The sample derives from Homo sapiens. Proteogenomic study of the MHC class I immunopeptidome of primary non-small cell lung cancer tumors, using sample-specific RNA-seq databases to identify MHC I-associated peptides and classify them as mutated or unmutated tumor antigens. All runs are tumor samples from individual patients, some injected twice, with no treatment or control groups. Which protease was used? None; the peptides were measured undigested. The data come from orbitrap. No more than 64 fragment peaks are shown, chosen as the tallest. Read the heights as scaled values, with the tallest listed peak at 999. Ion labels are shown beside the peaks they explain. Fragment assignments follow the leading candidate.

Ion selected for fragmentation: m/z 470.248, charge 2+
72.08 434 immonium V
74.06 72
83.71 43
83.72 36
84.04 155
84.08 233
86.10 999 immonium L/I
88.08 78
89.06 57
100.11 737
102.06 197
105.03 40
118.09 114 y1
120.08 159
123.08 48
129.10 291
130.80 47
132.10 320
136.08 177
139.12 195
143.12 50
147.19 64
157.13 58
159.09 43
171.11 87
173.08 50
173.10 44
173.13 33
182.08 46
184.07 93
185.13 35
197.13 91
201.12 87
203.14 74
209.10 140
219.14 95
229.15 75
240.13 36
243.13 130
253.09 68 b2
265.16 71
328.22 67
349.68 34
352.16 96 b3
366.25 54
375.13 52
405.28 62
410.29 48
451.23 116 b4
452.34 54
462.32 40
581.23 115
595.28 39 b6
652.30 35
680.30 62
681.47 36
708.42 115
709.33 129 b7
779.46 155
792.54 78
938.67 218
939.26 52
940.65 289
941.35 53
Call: DHVVSGNLV, near certain
Elemental formula: C40H66N12O14
Share of listed intensity explained: 25%
Cleavages seen: 6 of 8
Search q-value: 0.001
Order not shown by the fragments: D1-H2, S5-G6